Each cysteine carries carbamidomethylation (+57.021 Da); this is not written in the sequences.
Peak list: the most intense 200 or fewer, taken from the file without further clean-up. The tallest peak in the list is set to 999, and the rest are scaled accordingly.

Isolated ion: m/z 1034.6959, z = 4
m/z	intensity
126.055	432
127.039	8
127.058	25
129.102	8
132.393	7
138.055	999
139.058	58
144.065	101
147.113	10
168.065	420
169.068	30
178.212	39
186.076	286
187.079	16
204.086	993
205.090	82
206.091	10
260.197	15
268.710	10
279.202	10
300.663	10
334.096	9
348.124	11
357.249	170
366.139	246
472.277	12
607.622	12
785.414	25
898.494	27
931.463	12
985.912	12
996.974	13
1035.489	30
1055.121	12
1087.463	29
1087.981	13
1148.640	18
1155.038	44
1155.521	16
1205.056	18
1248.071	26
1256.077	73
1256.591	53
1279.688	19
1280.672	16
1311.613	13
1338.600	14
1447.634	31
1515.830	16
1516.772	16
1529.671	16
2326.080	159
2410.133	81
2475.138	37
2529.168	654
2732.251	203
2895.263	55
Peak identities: y2 260.197, y3 357.249, y4 472.277, y7 785.414, y8 898.494, y10 1148.640, y11 1279.688, y1-H2O 129.102, ox HexNAc fragment 138.055, ox HexNAc fragment 144.065, ox HexNAc-2H2O 168.065, ox HexNAc-H2O 186.076, ox HexNAc 204.086, ox HexHexNAc 366.139, Y0 2326.080, Y1 2529.168, Y2 2732.251, ox HexNAc fragment isotope 139.058, ox HexNAc-2H2O isotope 169.068, ox HexNAc-H2O isotope 187.079, ox HexNAc isotope 205.090
Match: YGNMTEDHVMHLLQNADPLK with an N-glycan of about 1810 Da, composition not settled, fairly confident

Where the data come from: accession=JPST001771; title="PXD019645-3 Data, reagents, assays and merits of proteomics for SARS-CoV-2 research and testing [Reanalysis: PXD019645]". Recorded for this sample: material: cells. Digestion was done with trypsin. Acquired on Orbitrap Fusion Lumos.